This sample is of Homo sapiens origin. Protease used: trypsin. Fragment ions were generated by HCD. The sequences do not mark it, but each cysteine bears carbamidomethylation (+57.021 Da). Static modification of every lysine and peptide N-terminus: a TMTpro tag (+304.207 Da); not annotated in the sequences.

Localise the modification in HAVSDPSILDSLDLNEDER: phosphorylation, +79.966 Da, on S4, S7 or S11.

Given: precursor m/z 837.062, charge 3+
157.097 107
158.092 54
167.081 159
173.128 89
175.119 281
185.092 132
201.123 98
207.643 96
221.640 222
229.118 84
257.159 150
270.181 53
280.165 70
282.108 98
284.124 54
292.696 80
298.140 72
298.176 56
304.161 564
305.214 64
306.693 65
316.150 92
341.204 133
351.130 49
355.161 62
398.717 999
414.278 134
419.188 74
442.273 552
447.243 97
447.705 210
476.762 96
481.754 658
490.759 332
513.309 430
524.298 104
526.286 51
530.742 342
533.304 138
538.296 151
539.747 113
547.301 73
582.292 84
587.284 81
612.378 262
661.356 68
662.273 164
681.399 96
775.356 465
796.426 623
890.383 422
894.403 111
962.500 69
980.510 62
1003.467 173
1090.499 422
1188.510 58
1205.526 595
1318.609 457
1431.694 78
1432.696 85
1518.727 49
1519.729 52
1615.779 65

The modification resides on S4; written in full, HAVS[Phospho]DPSILDSLDLNEDER. The modification must be on S4, not on S7, to fit b5++ at 447.705, b5 at 894.403 and y14 at 1615.779. Ion(s) y9 at 1090.499, y10 at 1205.526 and y11 at 1318.609: match for S4, no match for S11.

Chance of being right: 0.99
Labelled peaks:
- 398.717: b5-H3PO4++
- 796.426: b5-H3PO4
- 1205.526: y10
- 304.161: y2
- 442.273: b1
- 775.356: y6
- 1318.609: y11
- 513.309: b2
- 890.383: y7
- 1090.499: y9
- 530.742: b7-H2O++
- 490.759: b7-H3PO4++
- 175.119: y1
- 612.378: b3
- 221.640: b1++
- 447.705: b5++
- 1003.467: y8
- 662.273: y5
- 167.081: int PS-H2O
- 257.159: b2++
- 414.278: a1
- 341.204: b4-H3PO4++
- 185.092: int PS
- 539.747: b7++
- 894.403: b5
- 157.097: int PS-CO
- 201.123: int SI
- 447.243: b6-H3PO4++
- 681.399: b4-H3PO4
- 316.150: int LDS
- 173.128: int SI-CO
- 1432.696: y12 13C
- 229.118: int LD
- 587.284: b8-H2O++
- 1431.694: y12
- 419.188: y3
- 547.301: b8-H3PO4++
- 298.140: int LDS-H2O
- 280.165: int PSI-H2O
- 661.356: b10-H3PO4++
- 1615.779: y14
- 306.693: b3++
- 305.214: tag ion
- 980.510: b7-H3PO4
- 1188.510: y10-NH3
- 298.176: int PSI
- 158.092: y1-NH3
- 1519.729: y13 13C
- 526.286: int PSILD
- 1518.727: y13